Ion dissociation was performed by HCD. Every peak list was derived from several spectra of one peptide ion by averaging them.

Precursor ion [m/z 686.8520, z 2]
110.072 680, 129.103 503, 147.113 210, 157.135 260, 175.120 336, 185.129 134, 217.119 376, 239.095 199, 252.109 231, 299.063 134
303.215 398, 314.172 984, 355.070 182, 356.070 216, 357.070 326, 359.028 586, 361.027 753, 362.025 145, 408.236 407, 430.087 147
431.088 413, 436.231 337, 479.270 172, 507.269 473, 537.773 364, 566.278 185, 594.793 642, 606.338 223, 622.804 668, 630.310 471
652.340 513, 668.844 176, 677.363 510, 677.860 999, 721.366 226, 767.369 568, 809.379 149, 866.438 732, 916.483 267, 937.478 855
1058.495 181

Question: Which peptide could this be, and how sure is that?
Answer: LAGGHAVDFSDRK (99%)

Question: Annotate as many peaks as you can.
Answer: 110.072 [Imm-H] | 129.103 [y1-H2O] | 147.113 [y1] | 157.135 [a2] | 185.129 [b2] | 252.109 [int GGH] | 303.215 [y2] | 408.236 [a5] | 436.231 [b5] | 479.270 [a6] | 507.269 [b6] | 537.773 [y9(2+)] | 566.278 [y10(2+)] | 594.793 [y11(2+)] | 606.338 [b7] | 630.310 [y12(2+)] | 652.340 [y5] | 721.366 [b8] | 767.369 [y6] | 866.438 [y7] | 937.478 [y8]

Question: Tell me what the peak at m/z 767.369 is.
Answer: At m/z 767.369: y6, corresponding to the last 6 residues (DFSDRK), charge 1+.